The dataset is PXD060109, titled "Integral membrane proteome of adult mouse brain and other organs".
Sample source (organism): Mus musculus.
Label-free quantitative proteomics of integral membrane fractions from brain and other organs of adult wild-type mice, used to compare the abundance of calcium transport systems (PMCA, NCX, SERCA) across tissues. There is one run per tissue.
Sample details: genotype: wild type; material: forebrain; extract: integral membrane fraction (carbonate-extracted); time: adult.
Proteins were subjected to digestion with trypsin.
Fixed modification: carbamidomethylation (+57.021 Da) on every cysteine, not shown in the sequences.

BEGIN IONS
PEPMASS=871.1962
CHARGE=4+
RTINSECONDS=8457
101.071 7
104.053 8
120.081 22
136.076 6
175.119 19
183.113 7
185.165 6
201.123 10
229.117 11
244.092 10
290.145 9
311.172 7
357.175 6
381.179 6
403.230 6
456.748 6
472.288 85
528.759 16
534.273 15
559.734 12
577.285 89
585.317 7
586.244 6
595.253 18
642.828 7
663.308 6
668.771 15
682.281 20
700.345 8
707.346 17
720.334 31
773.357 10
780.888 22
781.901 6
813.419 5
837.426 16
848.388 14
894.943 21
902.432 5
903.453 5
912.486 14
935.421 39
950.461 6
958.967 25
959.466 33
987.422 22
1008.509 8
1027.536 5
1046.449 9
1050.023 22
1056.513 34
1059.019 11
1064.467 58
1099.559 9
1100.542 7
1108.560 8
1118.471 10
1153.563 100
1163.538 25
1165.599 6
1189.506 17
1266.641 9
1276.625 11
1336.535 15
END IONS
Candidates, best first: {"AKDRNDLVSGIDEFLDQVTVLPPGEWDPSIR": "firm"}
Modified residues: none; Formula: C154H241N41O51; Error: +0.9 ppm; Intensity explained: 64%; Bonds covered: 19 of 30; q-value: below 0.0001; Protein: Sodium-driven chloride bicarbonate exchanger (Slc4a10, Q5DTL9); Residues: 407-437; Neutral mass: 3480.756 Da; Stretches of unproven order: A1-N5, S9-D12, E25-D27, P28-I30
Peaks accounted for: 101.07: immonium Q; 120.08: immonium F; 175.12: y1; 183.11: b2-17; 201.12: internal VT; 229.12: internal DL; 244.09: internal DQ; 357.18: internal LDQ; 381.18: internal PPGE; 456.75: b8^2+; 472.29: y4; 528.76: y9^2+; 577.29: y10^2+; 585.32: b5; 642.83: b12^2+; 682.28: internal PPGEWD; 700.35: b6; 707.35: b13^2+; 780.89: b14^2+; 813.42: b7; 837.43: b15^2+; 894.94: b16^2+; 902.43: y7; 912.49: b8; 950.46: b17-17^2+; 958.97: b17^2+; 959.47: y8; 1008.51: b18^2+; 1050.02: b19-18^2+; 1056.51: y9; 1059.02: b19^2+; 1099.56: y19^2+; 1108.56: b20^2+; 1153.56: y10; 1266.64: y11; 1276.63: y23-18^2+